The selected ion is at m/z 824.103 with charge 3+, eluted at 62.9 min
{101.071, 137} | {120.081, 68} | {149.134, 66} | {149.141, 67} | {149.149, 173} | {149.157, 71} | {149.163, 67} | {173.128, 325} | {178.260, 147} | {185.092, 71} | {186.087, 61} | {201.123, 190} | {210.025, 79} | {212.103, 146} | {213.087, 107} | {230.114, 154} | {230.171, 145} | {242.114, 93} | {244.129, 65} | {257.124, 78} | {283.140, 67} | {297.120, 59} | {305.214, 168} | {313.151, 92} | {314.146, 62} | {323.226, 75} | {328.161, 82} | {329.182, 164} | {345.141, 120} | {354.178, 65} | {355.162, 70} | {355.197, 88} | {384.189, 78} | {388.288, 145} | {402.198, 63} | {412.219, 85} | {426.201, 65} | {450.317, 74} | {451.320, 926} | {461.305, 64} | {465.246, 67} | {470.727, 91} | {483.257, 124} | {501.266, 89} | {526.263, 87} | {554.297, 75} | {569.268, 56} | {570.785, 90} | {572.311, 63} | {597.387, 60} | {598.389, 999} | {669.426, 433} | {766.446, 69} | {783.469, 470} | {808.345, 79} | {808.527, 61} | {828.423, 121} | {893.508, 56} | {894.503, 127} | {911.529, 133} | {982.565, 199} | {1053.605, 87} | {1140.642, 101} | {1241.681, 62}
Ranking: {"TVQTAAANAASTAATSAAQNAFK[TMTpro]": 0.99}
Monoisotopic mass: 2469.2784 Da
Intensity explained: 66%
Bonds covered: 13 of 22
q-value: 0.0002
Precursor neutral mass: 2469.287 Da
Residues the ladder does not order: T1-V2, T4-A5, A6-A9, A10-A14
Matched peaks: 451.320 -> y1, 598.389 -> y2, 669.426 -> y3, 783.469 -> y4, 911.529 -> y5, 982.565 -> y6, 1053.605 -> y7, 1140.642 -> y8, 1241.681 -> y9, 201.123 -> b2, 329.182 -> b3, 501.266 -> b5, 828.423 -> b9, 766.446 -> y4-NH3, 894.503 -> y5-NH3, 412.219 -> b4-H2O, 483.257 -> b5-H2O, 554.297 -> b6-H2O, 173.128 -> a2, 186.087 -> int AN, 212.103 -> int QT-H2O, 230.114 -> int QT, 244.129 -> int TAA, 257.124 -> int AAN, 314.146 -> int AQN, 328.161 -> int AAAN, 101.071 -> Q immonium, 120.081 -> F immonium, 305.214 -> tag ion

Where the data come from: The specimen is from Mus musculus. Proteolysis: trypsin. Instrument: Orbitrap Fusion Lumos; fragmentation: HCD.